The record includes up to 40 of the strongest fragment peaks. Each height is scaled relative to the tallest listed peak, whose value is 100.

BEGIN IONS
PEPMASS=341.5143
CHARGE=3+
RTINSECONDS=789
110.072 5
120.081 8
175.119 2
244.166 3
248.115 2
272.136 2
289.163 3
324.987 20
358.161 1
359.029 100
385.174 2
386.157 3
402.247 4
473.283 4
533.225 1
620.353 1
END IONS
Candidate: QHHFALNR
Certainty: almost certain
PTMs: none; Backbone bonds with an ion: 5 of 7; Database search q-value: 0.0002; Protein: Uncharacterized protein (VC_1150, Q9KSV6); Residues: 97-104; Precursor neutral mass: 1021.521 Da; Residues the ladder does not order: Q1-H3
Peaks accounted for: y1 at 175.119, y2 at 289.163, y3 at 402.247, y4 at 473.283, y5 at 620.353, y2-NH3 at 272.136, b2-H2O at 248.115, b3-H2O at 385.174, b3-NH3 at 386.157, b4-NH3 at 533.225, immonium H at 110.072, immonium F at 120.081

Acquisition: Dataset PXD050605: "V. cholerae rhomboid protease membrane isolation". The sample derives from Vibrio cholerae O1 biovar El Tor str. N16961. Cells lysed by French Press, membranes pelleted by ultracentrifugation, SDS-PAGE gel cut into 10 bands, in-gel trypsin digestion, nanoLC-MS/MS on Orbitrap Fusion Lumos, data-dependent acquisition. Recorded for this sample: strain: N16961; material: membrane fraction; fraction: gel band 10. Peptides were produced with trypsin as the protease. The measurements were made on Orbitrap Fusion Lumos.